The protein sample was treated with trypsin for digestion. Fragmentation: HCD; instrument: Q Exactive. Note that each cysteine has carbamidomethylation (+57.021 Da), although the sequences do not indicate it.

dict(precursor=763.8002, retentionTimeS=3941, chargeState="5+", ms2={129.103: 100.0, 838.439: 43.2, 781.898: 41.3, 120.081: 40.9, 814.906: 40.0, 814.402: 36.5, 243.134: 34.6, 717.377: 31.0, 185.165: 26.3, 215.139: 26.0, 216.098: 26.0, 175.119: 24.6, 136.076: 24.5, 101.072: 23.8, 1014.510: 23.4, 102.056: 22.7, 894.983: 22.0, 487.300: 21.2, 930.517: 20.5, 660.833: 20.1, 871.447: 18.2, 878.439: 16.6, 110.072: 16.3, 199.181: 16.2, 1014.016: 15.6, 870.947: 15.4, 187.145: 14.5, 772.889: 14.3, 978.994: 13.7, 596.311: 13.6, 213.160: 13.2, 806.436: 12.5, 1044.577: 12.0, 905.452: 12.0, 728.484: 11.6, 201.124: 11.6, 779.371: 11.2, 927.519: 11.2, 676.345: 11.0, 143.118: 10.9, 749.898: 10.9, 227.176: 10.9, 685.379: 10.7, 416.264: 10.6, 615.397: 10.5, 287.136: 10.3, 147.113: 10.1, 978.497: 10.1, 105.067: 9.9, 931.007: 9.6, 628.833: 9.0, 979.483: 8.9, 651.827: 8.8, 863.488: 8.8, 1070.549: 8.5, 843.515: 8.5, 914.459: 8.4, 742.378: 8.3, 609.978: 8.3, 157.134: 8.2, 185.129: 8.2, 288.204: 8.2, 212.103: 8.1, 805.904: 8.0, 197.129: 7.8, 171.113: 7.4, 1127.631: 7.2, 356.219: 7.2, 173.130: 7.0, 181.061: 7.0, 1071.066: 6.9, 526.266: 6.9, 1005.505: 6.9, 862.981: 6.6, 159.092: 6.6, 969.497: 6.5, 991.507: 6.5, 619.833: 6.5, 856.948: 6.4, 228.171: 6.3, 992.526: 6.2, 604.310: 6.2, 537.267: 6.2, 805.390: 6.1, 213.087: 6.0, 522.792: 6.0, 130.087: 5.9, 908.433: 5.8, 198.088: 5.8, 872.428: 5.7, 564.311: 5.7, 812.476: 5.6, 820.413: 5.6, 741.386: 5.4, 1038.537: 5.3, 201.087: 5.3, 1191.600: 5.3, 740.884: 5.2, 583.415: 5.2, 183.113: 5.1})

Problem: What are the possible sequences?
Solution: IVKPNGEKPDEFESGISQALLELEM[+15.9949]NSDLKAQLR (confident)

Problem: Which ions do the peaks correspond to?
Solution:
immonium Q: 101.072
immonium E: 102.056
immonium F: 120.081
int. GI-CO: 143.118
int. AL-CO: 157.134
int. GI: 171.113
int. IS-CO: 173.130
y1: 175.119
int. IS-H2O: 183.113
int. AL: 185.129
a2: 185.165
int. SQ-H2O: 198.088
int. LL-CO: 199.181
int. IS: 201.124
int. PN: 212.103
int. PD: 213.087
b2: 213.160
int. LE-CO: 215.139
int. SQ: 216.098
int. LL: 227.176
int. VK: 228.171
int. LE: 243.134
int. SQA: 287.136
y2: 288.204
int. LLE: 356.219
y3: 416.264
y4: 487.300
y9++: 522.792
int. PNGEK: 526.266
y10-CH4SO++: 564.311
y10++: 596.311
b17+++: 609.978
y5: 615.397
y11-CH4SO++: 628.833
y11-H2O++: 651.827
y11++: 660.833
b19+++: 676.345
y12-CH4SO++: 685.379
y12++: 717.377
y6: 728.484
b13++: 742.378
y13-CH4SO++: 749.898
y13-H2O++: 772.889
y13++: 781.898
b15-H2O++: 805.390
b15-NH3++: 805.904
y14-CH4SO++: 806.436
b15++: 814.402
b15++ M+1: 814.906
y14++: 838.439
y7: 843.515
y15-CH4SO++: 862.981
y15-CH4SO++ M+1: 863.488
b16++: 870.947
b16++ M+1: 871.447
y15++: 894.983
b17-H2O++: 905.452
b17++: 914.459
b18-H2O++: 969.497
b18++: 978.497
b18++ M+1: 978.994
b27+++: 991.507
b19-NH3++: 1005.505
b19++: 1014.016
b19++ M+1: 1014.510
y9: 1044.577
b20++: 1070.549
y10: 1191.600

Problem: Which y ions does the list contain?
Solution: y1, y2, y3, y4, y5, y6, y7, y9, y10, y11, y12, y13, y14 and y15.

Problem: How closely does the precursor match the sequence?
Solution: Calculation gives m/z 763.7965, hence an error of +4.9 ppm.

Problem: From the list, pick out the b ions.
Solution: b2, b13, b15, b16, b17, b18, b19, b20 and b27.